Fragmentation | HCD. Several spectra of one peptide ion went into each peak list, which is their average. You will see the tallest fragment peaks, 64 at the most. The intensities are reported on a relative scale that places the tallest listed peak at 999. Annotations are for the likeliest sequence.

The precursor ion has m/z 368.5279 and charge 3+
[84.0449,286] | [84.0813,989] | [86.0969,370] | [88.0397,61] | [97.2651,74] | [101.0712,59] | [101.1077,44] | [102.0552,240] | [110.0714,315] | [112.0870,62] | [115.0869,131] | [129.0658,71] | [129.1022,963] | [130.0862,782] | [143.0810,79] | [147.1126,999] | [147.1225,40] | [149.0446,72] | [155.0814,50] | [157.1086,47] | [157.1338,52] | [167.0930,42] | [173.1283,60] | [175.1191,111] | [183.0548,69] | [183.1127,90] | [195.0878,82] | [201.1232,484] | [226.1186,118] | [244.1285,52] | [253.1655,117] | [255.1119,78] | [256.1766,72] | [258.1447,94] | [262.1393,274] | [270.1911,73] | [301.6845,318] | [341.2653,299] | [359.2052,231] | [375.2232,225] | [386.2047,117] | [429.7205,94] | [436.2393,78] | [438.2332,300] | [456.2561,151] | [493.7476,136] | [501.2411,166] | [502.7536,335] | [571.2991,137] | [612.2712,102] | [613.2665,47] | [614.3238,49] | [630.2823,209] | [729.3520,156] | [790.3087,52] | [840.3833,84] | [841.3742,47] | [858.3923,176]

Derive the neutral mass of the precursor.
Subtract 1.00728 from the m/z and multiply the result by 3: 1102.562 Da.

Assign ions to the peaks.
147.1126 [y1 +K] | 262.1393 [y2 +D] | 375.2232 [y3 +L] | 438.2332 [y7^2] | 502.7536 [y8^2 +E] | 614.3238 [b5] | 729.3520 [b6 +D] | 129.1022 [y1-18] | 130.0862 [y1-17] | 244.1285 [y2-18] | 429.7205 [y7-17^2] | 493.7476 [y8-18^2] | 201.1232 [a2] | 501.2411 [internal QRTD] | 84.0449 [imm. E-18] | 84.0813 [imm. K-17] | 86.0969 [imm. L/I] | 88.0397 [imm. D] | 101.0712 [imm. Q] | 101.1077 [imm. K] | 102.0552 [imm. E] | 112.0870 [imm. R-17]

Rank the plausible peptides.
VEQRTDLDK
Estimated probability: 99%
Other possibilities: none in contention

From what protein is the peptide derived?
DNA-directed RNA polymerase subunit alpha (rpoA, P0A7Z4), residues 192 to 200.

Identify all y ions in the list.
y1, y2, y3, y7 and y8.

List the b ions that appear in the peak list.
b5 and b6.

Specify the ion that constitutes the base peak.
m/z 147.1126 corresponds to y1, i.e. the last residue (K), charge 1+.